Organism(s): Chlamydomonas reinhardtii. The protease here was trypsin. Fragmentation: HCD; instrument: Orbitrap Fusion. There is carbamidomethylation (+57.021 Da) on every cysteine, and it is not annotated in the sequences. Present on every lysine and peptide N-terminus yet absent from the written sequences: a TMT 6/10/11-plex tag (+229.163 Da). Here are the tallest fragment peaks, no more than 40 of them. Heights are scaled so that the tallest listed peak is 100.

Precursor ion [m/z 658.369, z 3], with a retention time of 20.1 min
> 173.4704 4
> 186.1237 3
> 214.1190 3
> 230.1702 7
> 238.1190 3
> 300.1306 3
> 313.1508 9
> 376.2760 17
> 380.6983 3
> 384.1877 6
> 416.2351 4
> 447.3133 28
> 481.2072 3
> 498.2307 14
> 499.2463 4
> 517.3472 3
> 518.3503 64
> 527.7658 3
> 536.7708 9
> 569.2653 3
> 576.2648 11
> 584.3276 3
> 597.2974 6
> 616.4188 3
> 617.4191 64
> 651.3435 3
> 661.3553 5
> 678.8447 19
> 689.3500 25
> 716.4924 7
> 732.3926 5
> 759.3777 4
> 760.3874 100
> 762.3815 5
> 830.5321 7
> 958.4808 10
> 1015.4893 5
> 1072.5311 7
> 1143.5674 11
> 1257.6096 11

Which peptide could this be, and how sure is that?
ADCIAPTGGANVVAAK (almost certain)

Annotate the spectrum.
b5 (760.3874); y3 (518.3503); y4 (617.4191); y2 (447.3133); b4 (689.3500); y1 (376.2760); internal PTGGAN (498.2307); b10 (1143.5674); b3 (576.2648); b11 (1257.6096); b7 (958.4808); internal PTGG (313.1508); b9 (1072.5311); tag ion (230.1702); y6 (830.5321); y5 (716.4924); internal PTGGA (384.1877); a4 (661.3553); a5 (732.3926); b2 (416.2351); internal NV-CO (186.1237); internal NV (214.1190); internal GGAN (300.1306)

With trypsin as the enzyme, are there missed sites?
No site was missed.

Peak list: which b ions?
b2, b3, b4, b5, b7, b9, b10 and b11.